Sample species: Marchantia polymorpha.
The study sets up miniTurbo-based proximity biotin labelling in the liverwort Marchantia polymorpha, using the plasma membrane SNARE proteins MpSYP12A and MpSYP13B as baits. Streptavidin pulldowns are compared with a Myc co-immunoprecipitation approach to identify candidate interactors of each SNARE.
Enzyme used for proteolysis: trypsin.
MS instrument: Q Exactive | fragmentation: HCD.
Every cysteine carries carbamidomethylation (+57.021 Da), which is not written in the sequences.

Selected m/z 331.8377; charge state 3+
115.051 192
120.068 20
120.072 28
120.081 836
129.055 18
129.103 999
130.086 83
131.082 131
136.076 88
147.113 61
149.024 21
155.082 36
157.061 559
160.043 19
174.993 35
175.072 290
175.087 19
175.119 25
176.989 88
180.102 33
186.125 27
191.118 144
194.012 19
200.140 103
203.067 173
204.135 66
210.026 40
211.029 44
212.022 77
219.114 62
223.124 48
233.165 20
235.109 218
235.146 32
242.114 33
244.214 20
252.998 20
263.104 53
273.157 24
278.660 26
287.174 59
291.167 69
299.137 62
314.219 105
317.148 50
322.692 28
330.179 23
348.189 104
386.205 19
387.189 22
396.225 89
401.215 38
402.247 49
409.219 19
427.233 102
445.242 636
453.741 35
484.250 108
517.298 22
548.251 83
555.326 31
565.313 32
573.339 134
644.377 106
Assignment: SDFAKPGSGK [very high]
Formula: C43H68N12O15
Calculated mass: 992.4927 Da
Precursor error: -1.4 ppm
Matched intensity: 69%
Bonds covered: 9 of 9
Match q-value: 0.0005
Neutral mass: 992.491 Da
Stretches of unproven order: none
Peak annotations: 129.10 y1-H2O+ | 120.08 Imm-F | 445.24 y5+ | 175.07 a2+ | 235.11 internal DF-CO | 203.07 b2+ | 191.12 internal FA-CO | 573.34 y6+ | 644.38 y7+ | 348.19 y4+ | 200.14 internal AK | 427.23 y5-H2O+ | 396.23 y8++ | 130.09 y1-NH3+ | 291.17 y3+ | 204.14 y2+ | 299.14 internal PGSG | 219.11 internal FA | 147.11 y1+ | 287.17 y6++ | 263.10 internal DF | 223.12 y5++ | 155.08 internal PG | 453.74 y9++ | 242.11 internal PGS | 555.33 y6-H2O+ | 322.69 y7++ | 186.13 y2-H2O+ | 278.66 y6-NH3++ | 273.16 y3-H2O+ | 330.18 y4-H2O+